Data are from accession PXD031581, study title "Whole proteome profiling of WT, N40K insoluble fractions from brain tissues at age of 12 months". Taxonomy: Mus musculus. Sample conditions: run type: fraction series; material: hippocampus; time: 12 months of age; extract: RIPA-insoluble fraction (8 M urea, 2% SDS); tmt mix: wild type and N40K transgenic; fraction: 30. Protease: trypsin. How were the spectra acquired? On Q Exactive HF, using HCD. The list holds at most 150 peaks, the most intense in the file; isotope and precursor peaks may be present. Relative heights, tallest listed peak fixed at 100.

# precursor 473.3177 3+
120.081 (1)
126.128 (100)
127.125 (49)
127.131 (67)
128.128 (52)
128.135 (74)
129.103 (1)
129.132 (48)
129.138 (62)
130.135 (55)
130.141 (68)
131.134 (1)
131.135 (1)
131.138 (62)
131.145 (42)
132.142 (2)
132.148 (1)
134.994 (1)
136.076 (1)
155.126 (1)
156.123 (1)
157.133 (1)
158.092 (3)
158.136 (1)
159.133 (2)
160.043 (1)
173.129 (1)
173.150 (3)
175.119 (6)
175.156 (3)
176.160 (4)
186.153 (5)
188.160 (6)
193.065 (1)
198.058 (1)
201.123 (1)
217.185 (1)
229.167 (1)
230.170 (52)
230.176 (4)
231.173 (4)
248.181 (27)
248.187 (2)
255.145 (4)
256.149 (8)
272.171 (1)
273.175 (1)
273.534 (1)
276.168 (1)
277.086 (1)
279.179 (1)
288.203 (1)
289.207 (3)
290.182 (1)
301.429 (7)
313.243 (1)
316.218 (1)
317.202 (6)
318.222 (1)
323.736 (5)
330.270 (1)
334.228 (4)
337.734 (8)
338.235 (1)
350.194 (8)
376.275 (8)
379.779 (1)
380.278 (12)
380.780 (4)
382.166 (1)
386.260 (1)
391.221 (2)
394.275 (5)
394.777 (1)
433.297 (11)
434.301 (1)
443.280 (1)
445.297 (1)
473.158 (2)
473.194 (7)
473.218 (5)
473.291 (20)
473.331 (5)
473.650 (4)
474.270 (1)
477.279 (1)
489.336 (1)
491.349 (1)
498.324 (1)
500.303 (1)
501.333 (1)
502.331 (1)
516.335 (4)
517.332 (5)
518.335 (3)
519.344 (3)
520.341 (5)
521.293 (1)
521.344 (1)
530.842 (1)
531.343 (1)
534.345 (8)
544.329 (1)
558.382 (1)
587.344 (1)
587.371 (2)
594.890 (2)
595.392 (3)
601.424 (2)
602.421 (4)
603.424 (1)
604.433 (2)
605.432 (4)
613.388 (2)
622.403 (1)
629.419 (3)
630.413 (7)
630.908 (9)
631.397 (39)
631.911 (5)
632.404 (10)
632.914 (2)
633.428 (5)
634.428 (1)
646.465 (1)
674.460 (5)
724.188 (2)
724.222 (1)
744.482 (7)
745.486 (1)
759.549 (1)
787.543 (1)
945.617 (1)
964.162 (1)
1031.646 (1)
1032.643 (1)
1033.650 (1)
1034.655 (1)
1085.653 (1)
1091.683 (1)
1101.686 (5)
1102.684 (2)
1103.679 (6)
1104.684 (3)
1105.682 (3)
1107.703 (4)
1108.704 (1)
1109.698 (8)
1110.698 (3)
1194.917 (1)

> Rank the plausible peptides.
- [TMT6plex]-SK[TMT6plex]LPTGK[TMT6plex] - high, 99%

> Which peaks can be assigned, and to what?
126.128 -> tag reporter | 127.125 -> tag reporter | 127.131 -> tag reporter | 128.128 -> tag reporter | 128.135 -> tag reporter | 129.132 -> tag reporter | 129.138 -> tag reporter | 130.135 -> tag reporter | 130.141 -> tag reporter | 131.134 -> tag reporter | 131.135 -> tag reporter | 131.138 -> tag reporter | 131.145 -> tag reporter | 132.142 -> tag reporter M+1 | 132.148 -> tag reporter M+1 | 230.170 -> intact tag | 231.173 -> intact tag M+1 | 289.207 -> a1 | 317.202 -> b1 | 337.734 -> b2^2 | 338.235 -> b2^2 M+1 | 376.275 -> y1 | 394.275 -> b3^2 | 394.777 -> b3^2 M+1 | 433.297 -> y2 | 434.301 -> y2 M+1 | 516.335 -> y3-H2O | 534.345 -> y3 | 613.388 -> y4-H2O | 631.397 -> y4 | 632.404 -> y4 M+1 | 646.465 -> a2 | 674.460 -> b2 | 744.482 -> y5 | 745.486 -> y5 M+1 | 759.549 -> a3 | 787.543 -> b3